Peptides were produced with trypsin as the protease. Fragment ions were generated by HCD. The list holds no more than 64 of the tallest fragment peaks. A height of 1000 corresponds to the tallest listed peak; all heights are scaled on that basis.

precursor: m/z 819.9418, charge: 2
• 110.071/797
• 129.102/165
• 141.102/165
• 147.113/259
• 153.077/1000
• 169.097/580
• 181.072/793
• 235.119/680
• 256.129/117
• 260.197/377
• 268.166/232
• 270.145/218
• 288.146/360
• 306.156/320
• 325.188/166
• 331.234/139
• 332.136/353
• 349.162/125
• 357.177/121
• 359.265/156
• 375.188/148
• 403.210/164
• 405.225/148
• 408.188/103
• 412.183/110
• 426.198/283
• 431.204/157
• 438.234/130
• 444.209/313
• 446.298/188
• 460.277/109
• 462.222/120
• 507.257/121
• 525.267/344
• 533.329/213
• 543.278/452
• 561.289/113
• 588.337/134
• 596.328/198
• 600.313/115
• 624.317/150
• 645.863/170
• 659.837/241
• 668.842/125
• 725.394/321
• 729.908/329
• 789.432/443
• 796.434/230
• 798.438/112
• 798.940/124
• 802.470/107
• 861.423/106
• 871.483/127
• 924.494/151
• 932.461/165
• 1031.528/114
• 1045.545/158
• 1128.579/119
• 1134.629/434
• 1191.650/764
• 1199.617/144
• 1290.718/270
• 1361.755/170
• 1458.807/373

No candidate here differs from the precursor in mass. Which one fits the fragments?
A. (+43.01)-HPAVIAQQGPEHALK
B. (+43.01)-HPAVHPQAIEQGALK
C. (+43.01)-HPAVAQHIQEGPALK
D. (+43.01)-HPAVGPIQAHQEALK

Final answer: D, (+43.01)-HPAVGPIQAHQEALK. b and y ions matched in the spectrum: 12 for A, 12 for B, 12 for C and 18 for D.

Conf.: near certain, 99%
Fragment assignments: [(110.07, "imm H"), (129.10, "y1-H2O"), (141.10, "internal PA-CO"), (147.11, "y1"), (153.08, "a1"), (169.10, "internal PA"), (181.07, "b1"), (260.20, "y2"), (268.17, "internal PAV"), (325.19, "internal PAVG"), (331.23, "y3"), (349.16, "b3"), (460.28, "y4"), (588.34, "y5"), (596.33, "y11^2+"), (645.86, "y12^2+"), (725.39, "y6"), (729.91, "y14^2+"), (796.43, "y7"), (924.49, "y8"), (1134.63, "y10"), (1191.65, "y11"), (1290.72, "y12"), (1361.76, "y13"), (1458.81, "y14")]